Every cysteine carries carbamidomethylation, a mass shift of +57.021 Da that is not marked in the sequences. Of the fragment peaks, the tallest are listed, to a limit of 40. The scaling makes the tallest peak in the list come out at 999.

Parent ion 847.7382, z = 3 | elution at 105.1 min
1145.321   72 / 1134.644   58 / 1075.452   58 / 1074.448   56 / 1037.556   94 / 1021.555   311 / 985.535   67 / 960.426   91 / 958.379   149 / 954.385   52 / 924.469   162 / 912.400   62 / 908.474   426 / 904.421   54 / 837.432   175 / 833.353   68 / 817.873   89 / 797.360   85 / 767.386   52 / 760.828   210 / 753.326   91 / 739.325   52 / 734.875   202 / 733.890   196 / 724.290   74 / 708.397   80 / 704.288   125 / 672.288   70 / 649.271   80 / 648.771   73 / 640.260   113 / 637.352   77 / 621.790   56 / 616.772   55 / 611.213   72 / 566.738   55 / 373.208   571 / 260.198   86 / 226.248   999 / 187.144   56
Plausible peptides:
1. M[Oxidation]VHNGIEYGDM[Oxidation]QLIAEAYDVLK (prob. 0.98)
PTMs: oxidation on M1 and oxidation on M11
Calculated monoisotopic mass: 2540.1927 Da
Mass error: +0.0 ppm
Protein match: 6-phosphogluconate dehydrogenase, decarboxylating 2 (PGD2, Q9FWA3)
Position in protein: 189-210
Taxon: Arabidopsis thaliana
Fragment assignments: 260.198: y2, 566.738: b10(2+), 637.352: y5, 640.260: b11(2+), 704.288: b12(2+), 708.397: y6, 760.828: b13(2+), 797.360: b7, 837.432: y7, 908.474: y8, 960.426: b8, 1021.555: y9, 1134.644: y10

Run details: The material is from Arabidopsis thaliana. Recorded for this sample: strain: Col-0; genotype: wild type; material: shoot; treatment: abscisic acid (ABA); dose: 50 µM; time: 90 min; extract: phosphopeptide enrichment (HAMMOC). Digest: trypsin. Instrument used: Q Exactive. Fragmentation used: HCD.